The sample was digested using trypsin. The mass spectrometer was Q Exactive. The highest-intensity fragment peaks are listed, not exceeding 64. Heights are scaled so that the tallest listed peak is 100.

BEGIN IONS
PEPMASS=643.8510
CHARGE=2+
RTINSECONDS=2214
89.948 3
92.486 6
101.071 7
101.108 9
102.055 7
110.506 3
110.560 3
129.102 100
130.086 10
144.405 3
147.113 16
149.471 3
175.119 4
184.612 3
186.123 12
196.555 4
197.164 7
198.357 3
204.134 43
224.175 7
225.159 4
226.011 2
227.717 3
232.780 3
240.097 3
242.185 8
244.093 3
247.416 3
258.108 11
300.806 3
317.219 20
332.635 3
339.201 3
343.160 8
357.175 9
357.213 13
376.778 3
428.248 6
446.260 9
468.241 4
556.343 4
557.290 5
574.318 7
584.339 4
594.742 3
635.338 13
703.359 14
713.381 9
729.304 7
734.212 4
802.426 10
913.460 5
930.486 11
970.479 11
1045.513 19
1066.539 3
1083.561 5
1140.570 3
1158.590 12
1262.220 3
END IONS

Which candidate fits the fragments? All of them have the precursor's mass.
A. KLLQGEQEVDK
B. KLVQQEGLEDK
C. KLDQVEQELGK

C = KLDQVEQELGK.

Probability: 99%
Assigned peaks: 101.071 [imm. Q], 101.108 [a1], 102.055 [imm. E], 129.102 [y1-H2O], 130.086 [y1-NH3], 147.113 [y1], 186.123 [y2-H2O], 204.134 [y2], 224.175 [b2-H2O], 225.159 [b2-NH3], 240.097 [internal EQ-H2O], 242.185 [b2], 244.093 [internal DQ], 258.108 [internal EQ], 317.219 [y3], 339.201 [b3-H2O], 343.160 [internal DQV], 357.175 [internal LDQ], 357.213 [b3], 428.248 [y4-H2O], 446.260 [y4], 468.241 [b4-NH3], 556.343 [a5], 557.290 [y5-NH3], 574.318 [y5], 584.339 [b5], 635.338 [precursor-NH3++], 703.359 [y6], 713.381 [b6], 802.426 [y7], 913.460 [y8-NH3], 930.486 [y8], 970.479 [b8], 1045.513 [y9], 1066.539 [b9-NH3], 1083.561 [b9], 1158.590 [y10]